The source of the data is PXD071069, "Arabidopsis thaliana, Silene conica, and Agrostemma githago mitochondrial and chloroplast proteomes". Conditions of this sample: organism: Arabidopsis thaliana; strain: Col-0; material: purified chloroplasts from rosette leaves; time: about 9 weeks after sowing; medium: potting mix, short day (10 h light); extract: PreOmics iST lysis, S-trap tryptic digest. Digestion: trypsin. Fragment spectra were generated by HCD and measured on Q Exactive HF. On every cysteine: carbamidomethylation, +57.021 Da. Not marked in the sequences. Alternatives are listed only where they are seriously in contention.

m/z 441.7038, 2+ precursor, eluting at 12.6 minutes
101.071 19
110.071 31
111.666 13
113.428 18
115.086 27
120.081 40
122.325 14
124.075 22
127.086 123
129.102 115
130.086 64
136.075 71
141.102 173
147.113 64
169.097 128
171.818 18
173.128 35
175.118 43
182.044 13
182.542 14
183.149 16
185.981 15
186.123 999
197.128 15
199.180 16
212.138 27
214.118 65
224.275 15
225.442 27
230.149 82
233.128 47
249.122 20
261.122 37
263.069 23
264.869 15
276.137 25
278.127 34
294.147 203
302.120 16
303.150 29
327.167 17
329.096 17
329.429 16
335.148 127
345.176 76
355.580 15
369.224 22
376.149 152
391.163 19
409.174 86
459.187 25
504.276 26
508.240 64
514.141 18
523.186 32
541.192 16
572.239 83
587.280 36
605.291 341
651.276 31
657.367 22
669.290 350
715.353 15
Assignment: NVPYDM[Oxidation]K [very strong]
PTMs: oxidation on M6
Bonds covered: 5 of 6
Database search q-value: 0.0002
Observed mass: 881.393 Da
Order taken from the database: N1-V2
Fragment annotation:
y1	147.113
y2	294.147
y3	409.174
y4	572.239
y5	669.290
y5(2+)	335.148
b2	214.118
y1-18	129.102
y1-17	130.086
y2-64	230.149
y2-18	276.137
y3-64	345.176
y3-18	391.163
y4-64	508.240
y5-64	605.291
y5-18	651.276
y5-64(2+)	303.150
a2	186.123
int(VP)	197.128
int(PY-28)	233.128
int(PY)	261.122
int(DM[Oxidation])	263.069
int(PYD)	376.149
int(PYDM[Oxidation])	523.186
imm. Y	136.075